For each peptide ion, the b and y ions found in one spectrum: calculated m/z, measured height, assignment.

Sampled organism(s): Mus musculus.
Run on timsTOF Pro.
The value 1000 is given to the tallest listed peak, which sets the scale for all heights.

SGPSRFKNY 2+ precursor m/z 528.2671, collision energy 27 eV
> 296.124 ... 518 [y2]
> 329.146 ... 568 [b4]
> 485.247 ... 705 [b5]
> 571.287 ... 439 [y4]
> 632.315 ... 460 [b6]
> 727.389 ... 237 [y5]
> 760.410 ... 1000 [b7]
> 814.421 ... 252 [y6]
> 874.453 ... 640 [b8]
> 911.473 ... 353 [y7]
> 968.495 ... 223 [y8]

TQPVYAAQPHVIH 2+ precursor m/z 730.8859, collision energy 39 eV
> 327.166 ... 380 [b3]
> 368.229 ... 398 [y3]
> 426.235 ... 519 [b4]
> 505.288 ... 491 [y4]
> 602.341 ... 444 [y5]
> 730.399 ... 491 [y6]
> 731.372 ... 213 [b7]
> 801.437 ... 574 [y7]
> 859.431 ... 481 [b8]
> 872.474 ... 1000 [y8]
> 1035.537 ... 787 [y9]

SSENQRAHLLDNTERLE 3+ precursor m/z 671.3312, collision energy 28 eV
> 455.710 ... 469 [b8²⁺]
> 495.249 ... 800 [y8²⁺]
> 512.252 ... 1000 [b9²⁺]
> 546.288 ... 221 [y4]
> 551.791 ... 531 [y9²⁺]
> 568.794 ... 441 [b10²⁺]
> 620.320 ... 262 [y10²⁺]
> 626.307 ... 704 [b11²⁺]
> 647.336 ... 462 [y5]
> 733.889 ... 317 [y12²⁺]
> 761.379 ... 352 [y6]
> 773.354 ... 241 [b7]
> 797.918 ... 669 [y13²⁺]
> 854.940 ... 462 [y14²⁺]
> 876.406 ... 248 [y7]
> 876.425 ... 62 [b15²⁺]
> 910.413 ... 310 [b8]
> 919.461 ... 689 [y15²⁺]
> 989.490 ... 331 [y8]
> 1023.497 ... 310 [b9]
> 1102.574 ... 435 [y9]

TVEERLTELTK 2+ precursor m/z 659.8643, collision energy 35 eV
> 330.166 ... 329 [b3]
> 361.245 ... 322 [y3]
> 459.209 ... 531 [b4]
> 490.287 ... 413 [y4]
> 591.335 ... 490 [y5]
> 615.310 ... 189 [b5]
> 704.419 ... 469 [y6]
> 728.394 ... 490 [b6]
> 829.441 ... 482 [b7]
> 860.520 ... 581 [y7]
> 958.484 ... 1000 [b8]
> 989.563 ... 427 [y8]
> 1071.568 ... 776 [b9]

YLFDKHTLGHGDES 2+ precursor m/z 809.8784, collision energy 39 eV
> 539.250 ... 381 [b4]
> 544.200 ... 381 [y5]
> 601.221 ... 388 [y6]
> 714.305 ... 358 [y7]
> 804.404 ... 575 [b6]
> 815.353 ... 664 [y8]
> 905.452 ... 1000 [b7]
> 952.412 ... 291 [y9]
> 1018.536 ... 440 [b8]
> 1080.507 ... 67 [y10]

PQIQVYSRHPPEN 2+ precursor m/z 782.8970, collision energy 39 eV
> 339.203 ... 788 [b3]
> 359.156 ... 788 [y3]
> 456.209 ... 727 [y4]
> 467.261 ... 591 [b4]
> 566.330 ... 758 [b5]
> 593.268 ... 288 [y5]
> 729.393 ... 273 [b6]
> 749.369 ... 667 [y6]
> 816.425 ... 606 [b7]
> 836.401 ... 1000 [y7]
> 972.526 ... 1000 [b8]
> 999.464 ... 833 [y8]
> 1098.533 ... 788 [y9]

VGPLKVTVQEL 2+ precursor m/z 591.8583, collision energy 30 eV
> 594.397 ... 583 [b6]
> 695.445 ... 1000 [b7]
> 794.513 ... 764 [b8]
> 816.483 ... 319 [y7]
> 922.572 ... 500 [b9]
> 1026.619 ... 292 [y9]
> 1051.615 ... 125 [b10]
> 1083.641 ... 167 [y10]

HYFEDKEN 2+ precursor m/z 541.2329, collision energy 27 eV
> 301.130 ... 494 [b2]
> 390.198 ... 747 [y3]
> 448.198 ... 901 [b3]
> 505.225 ... 561 [y4]
> 577.241 ... 901 [b4]
> 634.268 ... 648 [y5]
> 692.267 ... 978 [b5]
> 781.336 ... 1000 [y6]
> 820.362 ... 681 [b6]
> 944.400 ... 549 [y7]
> 949.405 ... 472 [b7]

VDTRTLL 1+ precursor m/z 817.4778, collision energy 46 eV
> 316.150 ... 50 [b3]
> 346.234 ... 30 [y3]
> 472.251 ... 72 [b4]
> 502.335 ... 17 [y4]
> 573.299 ... 36 [b5]
> 603.382 ... 1000 [y5]
> 686.383 ... 77 [b6]
> 718.409 ... 40 [y6]